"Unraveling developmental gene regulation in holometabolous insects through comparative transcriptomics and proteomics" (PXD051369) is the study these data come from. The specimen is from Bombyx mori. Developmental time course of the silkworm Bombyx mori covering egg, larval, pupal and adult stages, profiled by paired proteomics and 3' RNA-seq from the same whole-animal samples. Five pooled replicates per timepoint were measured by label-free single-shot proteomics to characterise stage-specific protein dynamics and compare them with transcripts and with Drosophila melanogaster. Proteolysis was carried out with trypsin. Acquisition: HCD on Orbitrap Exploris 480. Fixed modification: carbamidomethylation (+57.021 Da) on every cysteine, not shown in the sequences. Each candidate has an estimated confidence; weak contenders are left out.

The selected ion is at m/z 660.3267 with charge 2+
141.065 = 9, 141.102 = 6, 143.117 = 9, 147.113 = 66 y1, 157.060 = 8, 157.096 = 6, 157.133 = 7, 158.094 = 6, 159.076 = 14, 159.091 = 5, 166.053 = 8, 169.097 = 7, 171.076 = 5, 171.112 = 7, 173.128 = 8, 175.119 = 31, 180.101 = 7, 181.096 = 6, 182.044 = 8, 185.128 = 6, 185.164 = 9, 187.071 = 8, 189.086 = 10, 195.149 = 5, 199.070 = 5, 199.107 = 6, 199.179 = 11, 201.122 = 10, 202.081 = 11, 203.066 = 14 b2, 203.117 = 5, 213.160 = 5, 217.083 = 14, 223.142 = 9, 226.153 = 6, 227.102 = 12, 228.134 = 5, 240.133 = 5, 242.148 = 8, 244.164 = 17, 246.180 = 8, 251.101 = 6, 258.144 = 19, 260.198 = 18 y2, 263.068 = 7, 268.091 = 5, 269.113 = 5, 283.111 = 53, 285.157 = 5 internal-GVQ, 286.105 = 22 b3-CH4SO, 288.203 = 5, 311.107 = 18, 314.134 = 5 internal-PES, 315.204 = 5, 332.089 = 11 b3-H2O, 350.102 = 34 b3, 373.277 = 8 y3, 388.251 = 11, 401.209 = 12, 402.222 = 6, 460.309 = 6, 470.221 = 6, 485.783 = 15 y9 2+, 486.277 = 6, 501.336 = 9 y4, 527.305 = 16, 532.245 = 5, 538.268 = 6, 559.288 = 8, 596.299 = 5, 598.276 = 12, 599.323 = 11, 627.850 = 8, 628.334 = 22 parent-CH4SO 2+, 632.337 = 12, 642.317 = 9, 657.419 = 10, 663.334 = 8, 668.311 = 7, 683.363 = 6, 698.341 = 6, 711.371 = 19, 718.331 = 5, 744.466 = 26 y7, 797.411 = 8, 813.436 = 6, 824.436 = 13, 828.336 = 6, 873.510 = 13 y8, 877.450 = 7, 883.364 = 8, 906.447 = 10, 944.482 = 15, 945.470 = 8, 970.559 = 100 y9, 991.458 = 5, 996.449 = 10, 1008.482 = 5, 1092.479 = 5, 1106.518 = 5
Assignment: SDM[+15.9949]PESGVQLLK - 0.90
Modified residues: oxidation on M3
Formula: C55H94N14O21S
Monoisotopic mass: 1318.6439 Da
Bond coverage: 8 of 11
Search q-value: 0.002
Protein match: Glyoxylate reductase/hydroxypyruvate reductase (733128, Q1HPN4)
Residues: 37-48
Taxon: Bombyx mori
Neutral mass: 1318.639 Da
Stretches of unproven order: S1-D2, S6-V8